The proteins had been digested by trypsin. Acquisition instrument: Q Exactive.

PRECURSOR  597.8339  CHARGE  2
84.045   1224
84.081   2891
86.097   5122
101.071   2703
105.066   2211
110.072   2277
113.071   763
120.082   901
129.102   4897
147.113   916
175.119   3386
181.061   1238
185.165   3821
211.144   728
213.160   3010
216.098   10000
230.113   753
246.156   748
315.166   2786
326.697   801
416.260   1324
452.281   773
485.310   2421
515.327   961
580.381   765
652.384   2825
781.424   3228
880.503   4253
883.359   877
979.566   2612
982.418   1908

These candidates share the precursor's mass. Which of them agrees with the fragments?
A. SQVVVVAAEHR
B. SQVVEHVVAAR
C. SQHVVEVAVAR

Select B (SQVVEHVVAAR).

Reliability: secure
Ions assigned:
175.119 y1
246.156 y2
416.260 y4
515.327 y5
652.384 y6
326.697 y6++
781.424 y7
880.503 y8
979.566 y9
216.098 b2
315.166 b3
84.045 Imm-E-H2O
101.071 Imm-Q
110.072 Imm-H